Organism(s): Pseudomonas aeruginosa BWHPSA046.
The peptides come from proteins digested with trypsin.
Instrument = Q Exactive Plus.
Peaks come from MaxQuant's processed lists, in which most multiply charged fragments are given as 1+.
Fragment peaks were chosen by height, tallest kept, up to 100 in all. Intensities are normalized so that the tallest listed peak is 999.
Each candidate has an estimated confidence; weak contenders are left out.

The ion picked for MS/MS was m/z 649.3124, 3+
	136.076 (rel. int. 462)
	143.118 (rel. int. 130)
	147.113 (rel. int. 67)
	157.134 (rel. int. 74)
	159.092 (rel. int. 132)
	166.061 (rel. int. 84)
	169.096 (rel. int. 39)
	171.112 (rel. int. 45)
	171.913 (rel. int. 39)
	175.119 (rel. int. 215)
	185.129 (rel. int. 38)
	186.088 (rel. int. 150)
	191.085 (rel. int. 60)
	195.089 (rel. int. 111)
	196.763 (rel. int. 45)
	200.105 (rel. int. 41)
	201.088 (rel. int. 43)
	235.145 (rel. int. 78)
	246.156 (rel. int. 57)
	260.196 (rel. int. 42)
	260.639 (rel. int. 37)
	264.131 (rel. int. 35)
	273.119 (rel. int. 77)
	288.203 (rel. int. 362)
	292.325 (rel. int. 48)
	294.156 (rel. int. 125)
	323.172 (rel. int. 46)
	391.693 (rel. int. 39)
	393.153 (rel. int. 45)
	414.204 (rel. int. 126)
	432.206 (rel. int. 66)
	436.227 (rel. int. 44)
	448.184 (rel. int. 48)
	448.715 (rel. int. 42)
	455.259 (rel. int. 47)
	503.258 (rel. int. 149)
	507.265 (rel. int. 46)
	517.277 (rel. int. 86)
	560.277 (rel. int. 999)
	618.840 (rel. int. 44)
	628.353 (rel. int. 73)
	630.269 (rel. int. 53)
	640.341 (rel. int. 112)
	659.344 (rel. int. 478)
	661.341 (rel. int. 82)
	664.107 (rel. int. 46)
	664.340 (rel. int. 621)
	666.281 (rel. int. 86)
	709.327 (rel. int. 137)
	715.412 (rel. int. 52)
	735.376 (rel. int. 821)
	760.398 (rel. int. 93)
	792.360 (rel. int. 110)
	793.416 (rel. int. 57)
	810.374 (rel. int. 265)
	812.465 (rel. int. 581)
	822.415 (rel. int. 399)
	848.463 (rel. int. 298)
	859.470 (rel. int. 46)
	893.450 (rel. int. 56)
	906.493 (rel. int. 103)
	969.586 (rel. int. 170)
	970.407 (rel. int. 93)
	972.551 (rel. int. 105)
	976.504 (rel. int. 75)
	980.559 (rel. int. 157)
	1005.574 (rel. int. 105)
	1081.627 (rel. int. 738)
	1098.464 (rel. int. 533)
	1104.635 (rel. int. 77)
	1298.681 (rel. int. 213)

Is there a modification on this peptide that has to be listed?
Yes, modified as follows: carbamidomethylation on C9.

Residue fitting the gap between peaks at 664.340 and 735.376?
Here the gap is 71.036, a match for alanine (A) with its residue mass of 71.037.

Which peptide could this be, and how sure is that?
LGQHASDTC(cam)QLAFNDLR
Conf.: 99%

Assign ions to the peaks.
735.376 y6, 664.340 y5, 1098.464 b10, 288.203 y2, 848.463 y7, 810.374 b8, 175.119 y1, 186.088 internal GQ, 709.327 b7, 143.118 a2, 792.360 b8-H2O, 970.407 b9, 517.277 y4, 157.134 internal LA-CO, 448.184 internal AFND, 507.265 b5, 171.112 b2, 436.227 b4, 185.129 internal LA

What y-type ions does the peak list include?
y1, y2, y4, y5, y6 and y7.